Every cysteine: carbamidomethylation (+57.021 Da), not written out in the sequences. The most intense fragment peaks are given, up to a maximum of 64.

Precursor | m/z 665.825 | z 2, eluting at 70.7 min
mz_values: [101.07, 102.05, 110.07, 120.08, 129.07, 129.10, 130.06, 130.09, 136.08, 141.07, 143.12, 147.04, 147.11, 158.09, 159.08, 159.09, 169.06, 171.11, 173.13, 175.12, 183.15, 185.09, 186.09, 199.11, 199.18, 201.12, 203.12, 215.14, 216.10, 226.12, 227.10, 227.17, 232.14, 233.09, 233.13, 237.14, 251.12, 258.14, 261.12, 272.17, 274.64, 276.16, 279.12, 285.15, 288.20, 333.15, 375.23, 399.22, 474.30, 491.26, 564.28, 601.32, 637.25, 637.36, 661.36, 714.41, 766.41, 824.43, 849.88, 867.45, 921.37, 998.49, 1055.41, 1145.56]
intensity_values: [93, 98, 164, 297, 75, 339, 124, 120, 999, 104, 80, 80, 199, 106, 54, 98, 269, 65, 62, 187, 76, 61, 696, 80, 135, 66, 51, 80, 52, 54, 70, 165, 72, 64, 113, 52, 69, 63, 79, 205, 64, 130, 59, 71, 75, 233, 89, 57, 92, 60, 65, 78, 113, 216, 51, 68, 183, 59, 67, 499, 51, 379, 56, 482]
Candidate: GQFMTEYVVTR, confident, 99%
Formula: C59H91N15O18S | Monoisotopic mass: 1329.6387 Da | Matched intensity: 59% | Bonds covered: 9 of 10 | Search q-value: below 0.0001 | Source protein: Mitogen-activated protein kinase (AXG93_1433s1200, A0A176WA90) | Organism: Marchantia polymorpha
Ions assigned: 175.12 is y1, 276.16 is y2, 375.23 is y3, 474.30 is y4, 637.36 is y5, 766.41 is y6, 867.45 is y7, 998.49 is y8, 1145.56 is y9, 186.09 is b2, 333.15 is b3, 564.28 is y9-H2O^2, 169.06 is b2-NH3, 158.09 is a2, 173.13 is VT-CO internal, 201.12 is VT internal, 233.09 is MT internal, 251.12 is FM-CO internal, 279.12 is FM internal, 101.07 is imm. Q, 102.05 is imm. E, 120.08 is imm. F, 136.08 is imm. Y

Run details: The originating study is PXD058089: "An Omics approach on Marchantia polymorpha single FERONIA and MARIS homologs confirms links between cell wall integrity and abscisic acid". Sample source (organism): Marchantia polymorpha. The sample: run type: fraction series; material: thallus with rhizoids; pooled conditions: Tak-1, Tak-2, Mpfer-1, Mpmri-1; extract: strong cation exchange fractionation; fraction: SCX fraction 8. The proteins had been digested by trypsin. Spectra were recorded on Q Exactive Plus using HCD fragmentation.